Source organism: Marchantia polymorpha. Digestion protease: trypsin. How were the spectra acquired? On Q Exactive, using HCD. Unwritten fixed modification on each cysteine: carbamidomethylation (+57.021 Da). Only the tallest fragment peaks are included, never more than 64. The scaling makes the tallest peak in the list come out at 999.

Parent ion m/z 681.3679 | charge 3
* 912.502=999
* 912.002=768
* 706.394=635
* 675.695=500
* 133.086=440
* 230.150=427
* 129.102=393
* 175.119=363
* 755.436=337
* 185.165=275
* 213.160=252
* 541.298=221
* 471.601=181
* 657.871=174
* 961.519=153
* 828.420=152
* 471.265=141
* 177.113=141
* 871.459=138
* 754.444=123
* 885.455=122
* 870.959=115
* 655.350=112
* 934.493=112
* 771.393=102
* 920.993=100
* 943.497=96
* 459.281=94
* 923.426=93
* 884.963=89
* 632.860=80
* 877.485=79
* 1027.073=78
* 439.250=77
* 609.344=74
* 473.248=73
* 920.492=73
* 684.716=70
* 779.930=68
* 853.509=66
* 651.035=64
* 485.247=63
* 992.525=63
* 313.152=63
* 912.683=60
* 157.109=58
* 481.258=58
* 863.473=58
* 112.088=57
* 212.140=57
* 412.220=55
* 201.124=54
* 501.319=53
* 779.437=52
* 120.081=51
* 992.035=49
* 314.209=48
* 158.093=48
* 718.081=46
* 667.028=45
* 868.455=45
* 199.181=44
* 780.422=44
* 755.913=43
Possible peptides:
1. RAQEAVVNGRPFSENLVR	99%
Modifications: none | Theoretical neutral mass: 2041.0817 Da | Precursor error: +0.1 ppm | Bonds covered: 9 of 17 | Species: Marchantia polymorpha | Measured neutral mass: 2041.082 Da | Order not shown by the fragments: A2-E4, A5-V6, V7-N8, G9-R10, P11-E14
Labelled peaks:
- p-NH3+++, 675.70
- y1, 175.12
- b10++, 541.30
- y8, 961.52
- b15++, 828.42
- b6, 655.35
- b17++, 934.49
- b14++, 771.39
- y17++, 943.50
- b16++, 884.96
- b4, 485.25
- y1-H2O, 157.11
- y8++, 481.26
- imm. R-NH3, 112.09
- y4, 501.32
- y14++, 779.44
- imm. F, 120.08
- y1-NH3, 158.09
- b8, 868.46